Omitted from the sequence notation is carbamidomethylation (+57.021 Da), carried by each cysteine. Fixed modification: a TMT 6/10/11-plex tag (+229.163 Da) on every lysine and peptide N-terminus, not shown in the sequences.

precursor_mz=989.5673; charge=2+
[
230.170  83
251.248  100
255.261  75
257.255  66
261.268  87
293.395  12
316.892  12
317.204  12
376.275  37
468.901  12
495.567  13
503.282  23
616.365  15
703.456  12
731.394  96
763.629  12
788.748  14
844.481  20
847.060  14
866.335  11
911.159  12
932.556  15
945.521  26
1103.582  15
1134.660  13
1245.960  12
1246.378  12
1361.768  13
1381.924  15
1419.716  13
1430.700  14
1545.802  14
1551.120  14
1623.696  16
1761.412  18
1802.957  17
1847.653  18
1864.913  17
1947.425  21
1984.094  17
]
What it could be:
1. SWIDITTTQVLDK (prob. 99%)
Mods: only the fixed ones
Chemical formula: C84[13C]8H150N18[15N]2O27
Calculated mass: 1977.1188 Da
Precursor mass error: +0.6 ppm
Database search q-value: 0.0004
Observed mass: 1977.120 Da
Residues whose order the peaks leave open: T8-Q9, V10-D12
Interpreted peaks: 230.170 whole tag; 317.204 b1; 376.275 y1; 503.282 b2; 616.365 b3; 703.456 y4; 731.394 b4; 844.481 b5; 932.556 y6; 945.521 b6; 1134.660 y8

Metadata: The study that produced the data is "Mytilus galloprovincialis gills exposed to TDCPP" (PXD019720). Sample: Mytilus galloprovincialis. Conditions of this sample: run type: fraction series; material: gills; mixed conditions: control, solvent control (acetone) and TDCPP 10 µg/L at 7 and 28 days; extract: high pH reversed-phase peptide fraction; fraction: fraction 6. Protease used: trypsin. Instrument for these spectra: LTQ Orbitrap Elite.